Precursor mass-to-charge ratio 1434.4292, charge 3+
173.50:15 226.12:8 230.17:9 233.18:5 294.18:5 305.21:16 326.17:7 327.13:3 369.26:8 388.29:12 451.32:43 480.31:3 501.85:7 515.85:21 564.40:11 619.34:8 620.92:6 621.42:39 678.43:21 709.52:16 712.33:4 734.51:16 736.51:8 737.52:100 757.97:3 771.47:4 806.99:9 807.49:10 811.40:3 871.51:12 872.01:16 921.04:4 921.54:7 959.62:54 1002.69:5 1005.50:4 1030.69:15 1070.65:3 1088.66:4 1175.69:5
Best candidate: [+304.2071]-K[+304.2071]PPVPLDWAEVQSQGEEANADQQSEPQLGLK[+304.2071]
Confidence: 99%
Modified residues: a TMTpro tag on the N-terminus, a TMTpro tag on K1 and a TMTpro tag on K31; Elemental formula: C171[13C]21H305N43[15N]6O61; Error: -3.2 ppm; Backbone bonds with an ion: 15 of 30; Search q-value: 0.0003; Observed mass: 4300.266 Da; Order taken from the database: P2-V4, P5-L6, Q12-Q23, P26-Q27
Peaks accounted for:
226.12 int PQ
294.18 int PPV
305.21 whole tag
326.17 int PLD
369.26 b1++
451.32 y1+
480.31 y6++
515.85 b4++
564.40 y2+
619.34 int PPVPLD
620.92 b6++
621.42 y3+
678.43 b7++
709.52 a1+
712.33 int PLDWAE
734.51 y4+
737.52 b1+
771.47 b8++
806.99 b9++
807.49 b9++ isotope
871.51 b10++
872.01 b10++ isotope
921.04 b11++
921.54 b11++ isotope
959.62 y6+
1002.69 a4+
1030.69 b4+
1070.65 y7-H2O+
1088.66 y7+
1175.69 y8+

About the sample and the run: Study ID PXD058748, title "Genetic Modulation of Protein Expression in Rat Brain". Sampled organism(s): Rattus norvegicus. Sample details: material: whole brain. Peptides were generated by digestion with trypsin. The spectra come from Orbitrap Fusion, and fragmentation was by HCD.